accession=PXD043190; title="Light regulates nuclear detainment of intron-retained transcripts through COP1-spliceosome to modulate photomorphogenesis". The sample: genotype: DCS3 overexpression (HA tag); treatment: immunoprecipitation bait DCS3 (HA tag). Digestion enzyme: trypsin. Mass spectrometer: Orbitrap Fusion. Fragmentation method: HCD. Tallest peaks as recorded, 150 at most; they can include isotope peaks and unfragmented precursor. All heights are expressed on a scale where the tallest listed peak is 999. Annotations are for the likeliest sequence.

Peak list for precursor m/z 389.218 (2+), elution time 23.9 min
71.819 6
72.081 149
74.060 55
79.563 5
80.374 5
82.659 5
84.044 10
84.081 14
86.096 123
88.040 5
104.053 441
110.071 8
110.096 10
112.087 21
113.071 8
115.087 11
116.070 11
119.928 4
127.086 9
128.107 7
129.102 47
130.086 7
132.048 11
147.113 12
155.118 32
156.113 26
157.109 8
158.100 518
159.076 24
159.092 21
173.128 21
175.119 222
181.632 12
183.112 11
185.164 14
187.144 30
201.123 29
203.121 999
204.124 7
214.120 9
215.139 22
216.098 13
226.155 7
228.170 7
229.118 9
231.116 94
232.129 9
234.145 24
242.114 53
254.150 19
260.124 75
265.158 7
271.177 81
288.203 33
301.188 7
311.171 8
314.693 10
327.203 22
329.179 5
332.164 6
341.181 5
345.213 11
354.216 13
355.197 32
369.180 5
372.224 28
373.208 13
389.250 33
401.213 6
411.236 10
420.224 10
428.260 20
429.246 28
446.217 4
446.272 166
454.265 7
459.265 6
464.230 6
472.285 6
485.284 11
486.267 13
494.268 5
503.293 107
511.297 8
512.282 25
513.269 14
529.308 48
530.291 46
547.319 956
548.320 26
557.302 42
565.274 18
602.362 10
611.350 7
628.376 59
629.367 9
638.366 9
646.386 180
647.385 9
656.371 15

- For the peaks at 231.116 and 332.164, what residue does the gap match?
  The observed gap, 101.048, agrees with the residue mass of threonine (T), 101.048.

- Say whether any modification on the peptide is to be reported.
  No.

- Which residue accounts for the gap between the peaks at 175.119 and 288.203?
  Subtraction gives 113.084, which matches the residue mass of leucine or isoleucine (L/I) (113.084).

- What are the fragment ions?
  y1 +R = 175.119 | y2 +L = 288.203 | y4 +GT = 446.272 | y5 +T = 547.319 | y6 +V = 646.386 | b2 +MV = 231.116 | b3 +T = 332.164 | y1-H2O = 157.109 | y2-NH3 = 271.177 | y3-NH3 = 372.224 | y4-H2O = 428.260 | y4-NH3 = 429.246 | y5-H2O = 529.308 | y5-NH3 = 530.291 | y5-H2O(2+) = 265.158 | y6-H2O = 628.376 | y6-NH3 = 629.367 | y6-H2O(2+) = 314.693 | a2 = 203.121 | internal TG = 159.076 | internal VT-CO = 173.128 | internal VT-H2O = 183.112 | internal TL-CO = 187.144 | internal VT = 201.123 | internal TL = 215.139 | internal TGT-H2O = 242.114 | internal TGT = 260.124 | internal TGTL = 373.208 | imm(V) = 72.081 | imm(T) = 74.060 | imm(L/I) = 86.096 | imm(M) = 104.053 | imm(R-NH3) = 112.087 | a2+i = 204.124 | y5+i = 548.320 | y6+i = 647.385

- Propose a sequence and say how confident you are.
  1) MVTGTLR (prob. 0.98)